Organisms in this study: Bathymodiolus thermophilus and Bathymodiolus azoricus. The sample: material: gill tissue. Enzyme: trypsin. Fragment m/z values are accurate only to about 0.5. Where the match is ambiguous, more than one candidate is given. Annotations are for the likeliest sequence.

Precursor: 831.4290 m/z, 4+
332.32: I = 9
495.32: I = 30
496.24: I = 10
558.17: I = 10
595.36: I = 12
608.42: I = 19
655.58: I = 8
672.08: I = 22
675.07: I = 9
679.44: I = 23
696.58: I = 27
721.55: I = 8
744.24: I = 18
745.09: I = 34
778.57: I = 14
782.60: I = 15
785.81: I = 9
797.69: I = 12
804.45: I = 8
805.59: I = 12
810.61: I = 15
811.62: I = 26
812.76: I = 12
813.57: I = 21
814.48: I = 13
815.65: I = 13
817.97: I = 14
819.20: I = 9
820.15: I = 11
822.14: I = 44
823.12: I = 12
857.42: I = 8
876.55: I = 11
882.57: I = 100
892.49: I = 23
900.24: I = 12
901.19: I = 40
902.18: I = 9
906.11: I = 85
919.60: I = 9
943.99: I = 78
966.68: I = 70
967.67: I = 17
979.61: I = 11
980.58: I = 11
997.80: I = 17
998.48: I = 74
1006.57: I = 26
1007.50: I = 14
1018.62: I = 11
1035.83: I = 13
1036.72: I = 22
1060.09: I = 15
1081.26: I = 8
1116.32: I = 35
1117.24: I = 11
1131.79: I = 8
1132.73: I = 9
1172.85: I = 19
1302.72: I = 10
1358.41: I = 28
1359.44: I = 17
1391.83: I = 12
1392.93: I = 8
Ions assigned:
ion	m/z
y3 +NAK	332.32
y4 +Y	495.32
y5 +I	608.42
y6 +A	679.44
y7 +V	778.57
y8 +N	892.49
y9 +S	979.61
y13	1391.83
y13^2	696.58
b14^2	672.08
b18^2	901.19
b19^2 +M	966.68
b22^2 +PMA	1116.32
b23^2 +I	1172.85
b26^3 +SNV	882.57
b27^2 +A	1358.41
b27^3	906.11
y4 iso1	496.24
y13 iso1	1392.93
Candidates:
* HVKPNPNAGVTGGIIDTEMPMAISNVAIYNAK - fairly high
Modifications: none
Chemical formula: C145H236N40O45S2
Calculated mass: 3321.6850 Da
Error: +0.6 ppm
Cleavages seen: 11 of 31
Precursor neutral mass: 3321.687 Da
Stretches of unproven order: H1-I14, I15-E18, P20-A22, N30-K32